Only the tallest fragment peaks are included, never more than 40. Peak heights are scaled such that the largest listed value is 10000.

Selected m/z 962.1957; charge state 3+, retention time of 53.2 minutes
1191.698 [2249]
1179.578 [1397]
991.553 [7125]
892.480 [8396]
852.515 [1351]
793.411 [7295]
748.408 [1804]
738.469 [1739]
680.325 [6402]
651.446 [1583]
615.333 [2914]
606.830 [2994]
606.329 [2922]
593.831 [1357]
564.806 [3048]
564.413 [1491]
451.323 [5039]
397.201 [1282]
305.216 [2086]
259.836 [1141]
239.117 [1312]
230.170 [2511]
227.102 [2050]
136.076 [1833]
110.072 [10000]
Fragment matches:
* 451.323 = y1
* 564.413 = y2
* 651.446 = y3
* 738.469 = y4
* 852.515 = y5
* 1191.698 = y8
* 680.325 = b3
* 793.411 = b4
* 892.480 = b5
* 991.553 = b6
* 564.806 = b7++
* 615.333 = b8++
* 606.329 = b8-H2O++
* 227.102 = PE internal
* 239.117 = HT internal
* 110.072 = imm(H)
* 136.076 = imm(Y)
* 305.216 = cleaved tag
* 606.830 = b8-H2O++ 13C
Best candidate: [TMTpro]-EMDIVVHTLSTYPELNSSIK[TMTpro] - 99%
Chemical formula: C116[13C]14H212N26[15N]4O40S
Precursor error: +3.6 ppm
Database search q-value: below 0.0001
Source protein: Vacuolar protein sorting-associated protein 26B (Vps26b, Q8C0E2)
Location: 144-163
Measured neutral mass: 2883.565 Da

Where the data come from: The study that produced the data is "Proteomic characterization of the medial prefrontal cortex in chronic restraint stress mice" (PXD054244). The sample analysed here came from Mus musculus. The sample: material: medial prefrontal cortex. The peptides result from digestion with trypsin. MS/MS acquired on Orbitrap Fusion Lumos.